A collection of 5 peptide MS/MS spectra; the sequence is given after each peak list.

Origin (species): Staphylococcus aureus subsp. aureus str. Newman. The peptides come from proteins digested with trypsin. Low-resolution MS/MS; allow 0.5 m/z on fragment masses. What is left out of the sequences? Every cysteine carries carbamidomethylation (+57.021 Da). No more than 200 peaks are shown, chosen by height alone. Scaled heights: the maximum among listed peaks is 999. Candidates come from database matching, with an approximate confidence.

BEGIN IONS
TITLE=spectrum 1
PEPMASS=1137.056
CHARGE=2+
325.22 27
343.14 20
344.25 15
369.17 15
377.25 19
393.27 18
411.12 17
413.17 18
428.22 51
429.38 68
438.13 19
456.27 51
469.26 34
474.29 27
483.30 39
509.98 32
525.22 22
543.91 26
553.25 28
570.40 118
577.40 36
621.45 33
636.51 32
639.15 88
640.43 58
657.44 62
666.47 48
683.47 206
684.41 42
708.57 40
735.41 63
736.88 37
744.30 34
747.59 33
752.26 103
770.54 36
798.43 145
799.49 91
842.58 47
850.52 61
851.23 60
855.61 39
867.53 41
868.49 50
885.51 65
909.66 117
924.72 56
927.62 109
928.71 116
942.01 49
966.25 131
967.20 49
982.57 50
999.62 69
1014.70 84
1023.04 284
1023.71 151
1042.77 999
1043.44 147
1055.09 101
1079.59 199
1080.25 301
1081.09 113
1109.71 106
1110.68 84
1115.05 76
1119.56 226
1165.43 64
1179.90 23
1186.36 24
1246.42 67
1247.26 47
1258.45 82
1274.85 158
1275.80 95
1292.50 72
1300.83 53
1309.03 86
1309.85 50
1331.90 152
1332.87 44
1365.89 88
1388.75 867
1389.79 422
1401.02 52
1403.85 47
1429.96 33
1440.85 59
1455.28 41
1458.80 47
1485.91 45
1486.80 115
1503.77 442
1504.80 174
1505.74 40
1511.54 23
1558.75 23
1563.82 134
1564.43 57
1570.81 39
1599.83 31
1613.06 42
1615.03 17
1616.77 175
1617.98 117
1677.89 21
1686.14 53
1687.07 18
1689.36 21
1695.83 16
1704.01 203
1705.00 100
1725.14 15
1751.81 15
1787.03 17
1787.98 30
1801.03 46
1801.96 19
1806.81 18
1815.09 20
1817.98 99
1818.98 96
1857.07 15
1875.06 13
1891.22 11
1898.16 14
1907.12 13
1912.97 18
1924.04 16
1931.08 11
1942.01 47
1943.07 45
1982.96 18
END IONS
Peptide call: DININSIDGGFSLEDLTHQGK 0.99
Fragment assignments: 1388.75 y13 | 1503.77 y14 | 1389.79 y13 isotope | 1023.04 y19 2+ | 683.47 y6 | 1704.01 y16 or b16 | 1079.59 y20 2+ | 1616.77 y15 | 1504.80 y14 isotope | 1274.85 y11 | 1331.90 y12 | 798.43 y7 | 966.25 y18 2+ | 570.40 y5 or b5 | 909.66 y17 2+ or y8-H2O | 1486.80 y14-NH3 | 927.62 y8 | 1109.71 y10-H2O | 752.26 y14 2+ or b7-H2O | 1817.98 y17 | 1818.98 y17 isotope | 1275.80 y11 isotope | 799.49 y7 isotope | 1110.68 y10-H2O isotope | 999.62 b10 | 885.51 b8 | 657.44 b6 | 640.43 b6-NH3 | 924.72 b9-H2O | 456.27 b4 | 428.22 a4 | 868.49 b8-NH3 | 982.57 b10-NH3 | 1458.80 b14-NH3 | 1942.01 b18 | 1801.03 y17-NH3 | 1485.91 y14-H2O | 1943.07 b18 isotope | 1332.87 y12 isotope | 684.41 y6 isotope | 867.53 b8-H2O | 770.54 b7 | 469.26 y4 | 1599.83 y15-NH3 | 1787.98 b17-NH3 | 325.22 b3-H2O | 343.14 b3 | 1801.96 y17-NH3 isotope | 1924.04 b18-H2O

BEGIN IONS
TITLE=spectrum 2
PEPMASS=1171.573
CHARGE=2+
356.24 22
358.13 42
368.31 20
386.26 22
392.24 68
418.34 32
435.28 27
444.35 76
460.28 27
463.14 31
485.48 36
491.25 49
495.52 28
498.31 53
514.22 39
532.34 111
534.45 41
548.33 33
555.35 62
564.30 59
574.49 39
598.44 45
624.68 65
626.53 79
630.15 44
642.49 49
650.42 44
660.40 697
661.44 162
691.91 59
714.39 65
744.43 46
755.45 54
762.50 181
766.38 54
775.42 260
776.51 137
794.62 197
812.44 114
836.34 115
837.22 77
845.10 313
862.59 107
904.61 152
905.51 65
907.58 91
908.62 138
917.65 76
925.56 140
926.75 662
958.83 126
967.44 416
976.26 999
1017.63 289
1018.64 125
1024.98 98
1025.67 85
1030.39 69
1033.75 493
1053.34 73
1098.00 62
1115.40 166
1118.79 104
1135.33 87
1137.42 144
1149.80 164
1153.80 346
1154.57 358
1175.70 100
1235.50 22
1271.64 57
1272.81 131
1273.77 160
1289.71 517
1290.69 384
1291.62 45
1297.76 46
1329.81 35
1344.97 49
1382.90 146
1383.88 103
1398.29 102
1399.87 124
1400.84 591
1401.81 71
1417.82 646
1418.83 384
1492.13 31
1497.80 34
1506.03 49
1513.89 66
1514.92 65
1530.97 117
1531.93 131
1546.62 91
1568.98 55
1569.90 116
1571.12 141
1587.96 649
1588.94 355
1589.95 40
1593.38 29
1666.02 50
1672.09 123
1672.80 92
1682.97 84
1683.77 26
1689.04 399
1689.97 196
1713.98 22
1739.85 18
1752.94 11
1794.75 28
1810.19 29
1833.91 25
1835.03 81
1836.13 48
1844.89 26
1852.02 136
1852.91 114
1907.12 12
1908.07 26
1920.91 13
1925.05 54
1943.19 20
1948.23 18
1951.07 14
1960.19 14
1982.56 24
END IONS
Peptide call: LYDVYTGIQNGTLEDKNGWR 0.99
Fragment assignments: 976.26 y17 2+ | 660.40 y5 | 926.75 y16 2+ | 1587.96 y14 | 1417.82 y12 | 1289.71 y11 | 1033.75 y18 2+ | 1689.04 y15 | 1290.69 y11 isotope | 1418.83 y12 isotope | 1588.94 y14 isotope | 845.10 y15 2+ | 1017.63 y8 | 775.42 y6 | 794.62 b7-H2O or y14 2+ | 1689.97 y15 isotope | 1115.40 y19 2+ | 1149.80 b10-H2O | 661.44 y5 isotope | 904.61 y7 | 925.56 b8 | 776.51 y6 isotope | 1852.02 y16 | 1531.93 y13 isotope | 1018.64 y8 isotope | 1399.87 y12-H2O | 1530.97 y13 | 1569.90 y14-H2O | 812.44 b7 | 1852.91 y16 isotope | 532.34 y4 | 1118.79 y9 | 1175.70 y10 | 907.58 b8-H2O | 1025.67 a9 | 1682.97 b15 | 1835.03 y16-NH3 | 626.53 a5 | 392.24 b3 | 1513.89 y13-NH3 | 905.51 y7 isotope | 1514.92 y13-NH3 isotope | 1271.64 y11-H2O | 755.45 b6 | 1925.05 b17 | 1666.02 b15-NH3 | 642.49 y5-H2O | 491.25 b4 | 1836.13 y16-NH3 isotope | 1297.76 a12 | 418.34 y3 | 1908.07 b17-NH3 | 1833.91 y16-H2O | 1951.07 y17 | 1907.12 b17-H2O

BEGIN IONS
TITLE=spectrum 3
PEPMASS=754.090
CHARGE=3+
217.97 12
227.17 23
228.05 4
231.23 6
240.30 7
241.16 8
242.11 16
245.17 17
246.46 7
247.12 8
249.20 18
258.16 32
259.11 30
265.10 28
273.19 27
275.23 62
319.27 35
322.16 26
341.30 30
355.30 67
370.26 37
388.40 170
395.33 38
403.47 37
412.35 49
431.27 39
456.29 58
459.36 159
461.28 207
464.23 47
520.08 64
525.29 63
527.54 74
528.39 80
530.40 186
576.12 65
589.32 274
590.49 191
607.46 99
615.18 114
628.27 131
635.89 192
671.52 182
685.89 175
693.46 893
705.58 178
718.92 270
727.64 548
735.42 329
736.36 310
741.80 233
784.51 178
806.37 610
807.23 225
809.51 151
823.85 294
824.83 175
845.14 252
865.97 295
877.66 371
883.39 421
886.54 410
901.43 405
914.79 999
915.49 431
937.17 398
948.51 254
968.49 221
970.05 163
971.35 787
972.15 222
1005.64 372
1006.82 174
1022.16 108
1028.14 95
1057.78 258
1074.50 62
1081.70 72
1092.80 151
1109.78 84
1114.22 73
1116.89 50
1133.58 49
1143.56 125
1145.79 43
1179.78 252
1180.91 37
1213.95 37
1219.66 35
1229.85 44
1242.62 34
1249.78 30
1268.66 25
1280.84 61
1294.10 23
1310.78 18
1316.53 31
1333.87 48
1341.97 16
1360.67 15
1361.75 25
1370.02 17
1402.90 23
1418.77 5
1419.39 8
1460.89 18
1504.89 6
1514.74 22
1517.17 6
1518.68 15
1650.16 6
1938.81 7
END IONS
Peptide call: VAKEEGILAGISSGAAIYAAIQK 0.99
Fragment assignments: 693.46 y6 | 806.37 y7 | 727.64 b7 or b16 2+ | 901.43 b19 2+ | 937.17 b20 2+ | 1005.64 y10 | 877.66 y8 | 865.97 b18 2+ | 823.85 y17 2+ | 718.92 b16-H2O 2+ | 1057.78 b22 2+ | 948.51 y9 | 1179.78 y12 | 807.23 y7 isotope | 968.49 b10 | 530.40 y5 | 784.51 b17 2+ | 1006.82 y10 isotope | 388.40 y3 | 459.36 y4 | 1092.80 y11 | 628.27 b13 2+ | 1081.70 b11 | 576.12 b12-H2O 2+ | 275.23 y2 | 456.29 b9 2+ | 370.26 y3-H2O | 1180.91 y12 isotope | 258.16 y2-NH3 | 1402.90 y15-H2O

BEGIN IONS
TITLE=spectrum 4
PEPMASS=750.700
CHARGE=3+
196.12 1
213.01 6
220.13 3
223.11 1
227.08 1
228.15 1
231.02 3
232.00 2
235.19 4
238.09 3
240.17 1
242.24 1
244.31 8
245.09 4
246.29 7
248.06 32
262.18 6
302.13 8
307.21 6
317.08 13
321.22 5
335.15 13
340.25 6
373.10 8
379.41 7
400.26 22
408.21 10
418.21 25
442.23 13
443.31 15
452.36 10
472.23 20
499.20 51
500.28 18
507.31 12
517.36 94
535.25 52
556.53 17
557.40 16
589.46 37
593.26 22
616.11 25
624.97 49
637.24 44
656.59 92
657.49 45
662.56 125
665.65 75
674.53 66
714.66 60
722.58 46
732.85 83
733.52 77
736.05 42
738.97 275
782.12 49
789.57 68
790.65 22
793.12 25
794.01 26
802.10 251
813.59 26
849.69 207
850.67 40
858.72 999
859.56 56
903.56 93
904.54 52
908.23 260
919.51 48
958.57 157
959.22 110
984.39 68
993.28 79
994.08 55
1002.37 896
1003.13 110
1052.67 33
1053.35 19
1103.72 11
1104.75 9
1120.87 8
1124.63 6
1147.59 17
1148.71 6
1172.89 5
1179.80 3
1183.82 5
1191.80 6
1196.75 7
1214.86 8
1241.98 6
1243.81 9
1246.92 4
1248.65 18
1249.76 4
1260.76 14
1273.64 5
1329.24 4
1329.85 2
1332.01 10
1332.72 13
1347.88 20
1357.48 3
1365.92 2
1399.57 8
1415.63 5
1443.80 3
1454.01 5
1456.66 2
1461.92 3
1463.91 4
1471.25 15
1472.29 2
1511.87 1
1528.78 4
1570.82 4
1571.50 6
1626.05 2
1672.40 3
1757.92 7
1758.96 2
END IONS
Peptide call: SCSTVIDRPMTVNTVNNDVK 0.99
Fragment assignments: 858.72 y15 2+ | 1002.37 y18 2+ or y9 | 908.23 y16 2+ | 802.10 y14 2+ | 849.69 y15-H2O 2+ | 958.57 y17 2+ | 662.56 y18-H2O 3+ | 517.36 b5-H2O | 903.56 y8 | 993.28 y18-H2O 2+ | 789.57 y7 | 674.53 b12 2+ | 535.25 b5 | 904.54 y8 isotope | 624.97 b11 2+ | 782.12 b14 2+ | 919.51 b8 | 722.58 b13-H2O 2+ | 589.46 y5 | 1052.67 b19 2+ | 248.06 b2 | 418.21 b4-H2O | 793.12 y14-H2O 2+ | 790.65 y7 isotope | 1347.88 b12

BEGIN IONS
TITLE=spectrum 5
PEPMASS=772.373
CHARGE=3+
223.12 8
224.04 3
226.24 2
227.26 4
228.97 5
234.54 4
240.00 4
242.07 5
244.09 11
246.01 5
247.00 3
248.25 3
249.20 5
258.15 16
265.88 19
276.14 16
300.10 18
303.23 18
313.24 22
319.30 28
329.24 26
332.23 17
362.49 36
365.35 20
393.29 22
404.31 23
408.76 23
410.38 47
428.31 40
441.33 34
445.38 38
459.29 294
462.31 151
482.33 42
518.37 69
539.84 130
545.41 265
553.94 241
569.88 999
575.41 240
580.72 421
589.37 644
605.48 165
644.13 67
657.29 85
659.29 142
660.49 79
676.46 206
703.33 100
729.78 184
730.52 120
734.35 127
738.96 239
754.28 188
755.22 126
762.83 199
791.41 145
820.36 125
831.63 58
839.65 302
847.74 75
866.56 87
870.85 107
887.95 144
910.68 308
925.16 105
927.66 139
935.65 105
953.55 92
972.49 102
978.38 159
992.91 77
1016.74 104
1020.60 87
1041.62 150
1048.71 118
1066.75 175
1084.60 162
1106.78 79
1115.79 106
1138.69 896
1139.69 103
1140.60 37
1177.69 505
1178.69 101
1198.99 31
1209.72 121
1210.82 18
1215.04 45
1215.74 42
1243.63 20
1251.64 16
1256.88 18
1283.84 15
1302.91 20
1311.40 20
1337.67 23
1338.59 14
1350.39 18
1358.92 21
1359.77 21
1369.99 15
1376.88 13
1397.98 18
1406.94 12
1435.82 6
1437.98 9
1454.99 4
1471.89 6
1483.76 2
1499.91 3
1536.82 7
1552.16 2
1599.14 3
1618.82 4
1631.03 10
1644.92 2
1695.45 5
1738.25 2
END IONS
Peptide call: ANSGHPGLPM[+15.9949]GAAPMAYTLWTR 0.98
Fragment assignments: 569.88 y9 2+ | 1138.69 y9 | 589.37 b13 2+ | 1177.69 b13 | 580.72 b13-H2O 2+ or b13-NH3 2+ | 910.68 y7 | 839.65 y6 | 553.94 b12 2+ | 575.41 y4 | 738.96 b16 2+ | 676.46 y5 | 605.48 y10 2+ | 462.31 y3 | 1041.62 y8 | 791.41 y14 2+ | 927.66 b19 2+ | 820.36 b17 2+ | 1209.72 y10 | 870.85 b18 2+ | 925.16 y17 2+ | 1139.69 y9 isotope | 1178.69 b13 isotope | 703.33 b15 2+ | 1020.60 b20 2+ | 1106.78 b12 | 518.37 b11 2+ | 831.63 b9 | 445.38 y3-NH3 | 1337.67 y12 | 313.24 b4-NH3 | 1210.82 y10 isotope | 1338.59 y12 isotope